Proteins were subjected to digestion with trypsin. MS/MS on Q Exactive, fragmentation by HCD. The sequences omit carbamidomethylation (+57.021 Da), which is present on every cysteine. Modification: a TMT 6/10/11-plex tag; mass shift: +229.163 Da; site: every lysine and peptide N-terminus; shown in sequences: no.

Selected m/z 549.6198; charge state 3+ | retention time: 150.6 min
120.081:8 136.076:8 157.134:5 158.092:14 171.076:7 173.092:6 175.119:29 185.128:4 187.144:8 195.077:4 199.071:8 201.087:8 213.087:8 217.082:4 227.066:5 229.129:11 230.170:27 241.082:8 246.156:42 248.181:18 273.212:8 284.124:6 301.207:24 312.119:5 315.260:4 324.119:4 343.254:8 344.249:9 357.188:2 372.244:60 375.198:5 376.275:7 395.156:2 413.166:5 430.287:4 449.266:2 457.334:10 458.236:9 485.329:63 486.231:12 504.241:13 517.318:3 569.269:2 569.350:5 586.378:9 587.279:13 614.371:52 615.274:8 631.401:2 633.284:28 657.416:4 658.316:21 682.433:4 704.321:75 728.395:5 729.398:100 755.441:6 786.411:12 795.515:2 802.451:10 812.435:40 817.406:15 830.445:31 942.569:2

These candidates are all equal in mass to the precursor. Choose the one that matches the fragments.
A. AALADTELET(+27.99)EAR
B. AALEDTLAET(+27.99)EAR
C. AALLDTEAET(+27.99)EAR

B

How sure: fairly high
Labelled peaks:
157.134,internal AL-CO
158.092,y1-NH3
173.092,internal AE-CO
175.119,y1
185.128,internal AL
199.071,internal DT-H2O
201.087,internal AE
217.082,internal DT
229.129,y2-NH3
230.170,intact tag
246.156,y2
273.212,a1
301.207,b1
344.249,a2
357.188,y3-H2O
372.244,b2
375.198,y3
457.334,a3
485.329,b3
486.231,y4-H2O
504.241,y4
586.378,a4
614.371,b4
615.274,y5-H2O
633.284,y5
704.321,y6
729.398,b5
802.451,a6
812.435,b6-H2O
817.406,y7
830.445,b6